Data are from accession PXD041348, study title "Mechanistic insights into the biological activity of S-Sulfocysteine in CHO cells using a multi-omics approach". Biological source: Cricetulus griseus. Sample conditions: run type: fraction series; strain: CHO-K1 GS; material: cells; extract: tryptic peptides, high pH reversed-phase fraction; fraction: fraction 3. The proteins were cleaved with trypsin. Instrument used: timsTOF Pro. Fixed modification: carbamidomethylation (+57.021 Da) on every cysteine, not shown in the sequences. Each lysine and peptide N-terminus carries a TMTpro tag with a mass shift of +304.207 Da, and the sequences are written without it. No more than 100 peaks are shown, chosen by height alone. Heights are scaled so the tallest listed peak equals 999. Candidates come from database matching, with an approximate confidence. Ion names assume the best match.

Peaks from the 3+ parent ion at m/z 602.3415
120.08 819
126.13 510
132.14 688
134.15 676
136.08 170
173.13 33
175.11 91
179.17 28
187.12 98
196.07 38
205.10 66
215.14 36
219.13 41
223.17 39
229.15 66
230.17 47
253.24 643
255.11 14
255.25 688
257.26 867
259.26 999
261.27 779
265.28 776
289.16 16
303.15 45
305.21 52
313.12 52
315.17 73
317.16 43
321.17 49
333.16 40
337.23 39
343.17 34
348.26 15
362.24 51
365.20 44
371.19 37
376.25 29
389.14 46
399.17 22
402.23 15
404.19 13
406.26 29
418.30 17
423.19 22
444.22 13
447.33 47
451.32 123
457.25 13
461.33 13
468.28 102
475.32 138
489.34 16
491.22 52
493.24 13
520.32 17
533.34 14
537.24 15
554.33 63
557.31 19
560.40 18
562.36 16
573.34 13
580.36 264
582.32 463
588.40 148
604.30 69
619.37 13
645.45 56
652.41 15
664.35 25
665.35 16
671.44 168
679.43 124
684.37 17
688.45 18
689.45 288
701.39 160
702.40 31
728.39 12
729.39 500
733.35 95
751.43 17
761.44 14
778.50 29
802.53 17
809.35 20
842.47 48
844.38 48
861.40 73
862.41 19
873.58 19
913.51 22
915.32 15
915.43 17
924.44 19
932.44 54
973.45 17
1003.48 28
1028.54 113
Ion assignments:
* 289.16 = y2 +NR
* 404.19 = y3 +D
* 491.22 = y4 +S
* 604.30 = y5 +L
* 733.35 = y6 +E
* 861.40 = y7 +Q
* 932.44 = y8 +A
* 1003.48 = y9 +A
* 362.24 = b1 +G
* 475.32 = b2 +L
* 588.40 = b3 +I
* 689.45 = b4 +T
* 802.53 = b5 +I
* 873.58 = b6 +A
* 844.38 = y7-NH3
* 915.43 = y8-NH3
* 493.24 = y9-H2O^2+
* 671.44 = b4-H2O
* 447.33 = a2
* 560.40 = a3
* 305.21 = whole tag
* 126.13 = reporter
* 132.14 = reporter
* 134.15 = reporter
* 862.41 = y7 isotope
Match: GLITIAAQELSDNR, probability 90%
Modifications: only the fixed ones
Chemical formula: C71[13C]7H134N20[15N]2O26
Share of listed intensity explained: 26%
Looks chimeric with: YNFIADVVEK (3+), giving y1 451.32, y2 580.36, b2 582.32, y3 679.43, b3 729.39, y4 778.50, b4 842.47, b5 913.51, b6 1028.54